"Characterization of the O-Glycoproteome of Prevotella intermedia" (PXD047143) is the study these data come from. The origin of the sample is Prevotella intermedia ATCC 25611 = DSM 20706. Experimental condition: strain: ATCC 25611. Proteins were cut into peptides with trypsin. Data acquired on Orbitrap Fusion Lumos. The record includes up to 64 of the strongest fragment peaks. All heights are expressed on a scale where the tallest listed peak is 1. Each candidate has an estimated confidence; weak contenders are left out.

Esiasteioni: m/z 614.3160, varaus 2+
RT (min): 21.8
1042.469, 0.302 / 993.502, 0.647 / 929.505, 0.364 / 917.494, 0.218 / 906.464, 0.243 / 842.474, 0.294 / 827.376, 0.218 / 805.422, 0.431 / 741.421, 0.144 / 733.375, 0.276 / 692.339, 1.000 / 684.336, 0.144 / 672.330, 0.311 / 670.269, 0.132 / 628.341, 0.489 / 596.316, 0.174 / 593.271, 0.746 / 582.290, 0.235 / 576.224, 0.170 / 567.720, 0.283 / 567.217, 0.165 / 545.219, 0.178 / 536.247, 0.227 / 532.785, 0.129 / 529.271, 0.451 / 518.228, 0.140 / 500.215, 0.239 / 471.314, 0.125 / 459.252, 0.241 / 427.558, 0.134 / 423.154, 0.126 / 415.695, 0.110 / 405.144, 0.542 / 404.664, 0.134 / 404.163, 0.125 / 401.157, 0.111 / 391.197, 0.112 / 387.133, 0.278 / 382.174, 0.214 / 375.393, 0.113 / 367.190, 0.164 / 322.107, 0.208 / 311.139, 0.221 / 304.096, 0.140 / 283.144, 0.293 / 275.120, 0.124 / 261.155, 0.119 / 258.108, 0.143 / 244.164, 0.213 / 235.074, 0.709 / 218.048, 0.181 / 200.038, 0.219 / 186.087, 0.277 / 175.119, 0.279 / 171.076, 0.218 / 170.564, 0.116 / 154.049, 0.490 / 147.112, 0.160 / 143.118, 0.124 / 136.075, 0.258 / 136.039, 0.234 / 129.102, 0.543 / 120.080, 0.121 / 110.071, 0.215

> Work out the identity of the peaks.
129.102: y1-H2O
283.144: a2
733.375: y6
136.075: immonium Y
459.252: y4
311.139: b2
917.494: y8
110.071: immonium H
382.174: b3
244.164: y2
596.316: y5
367.190: y6++
147.112: y1
532.785: y9++
120.080: immonium F

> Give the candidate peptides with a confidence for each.
YFAIHHNTPK (high, 99%)
Likely also present: SM(ox)STIVGGM(ox)ANK/2 at m/z 614.29, with b2 235.074, y2 261.155, b3 322.107, b4 423.154, y5 536.247, y6 593.271, y7 692.339, y8 805.422, y9 906.464, y10 993.502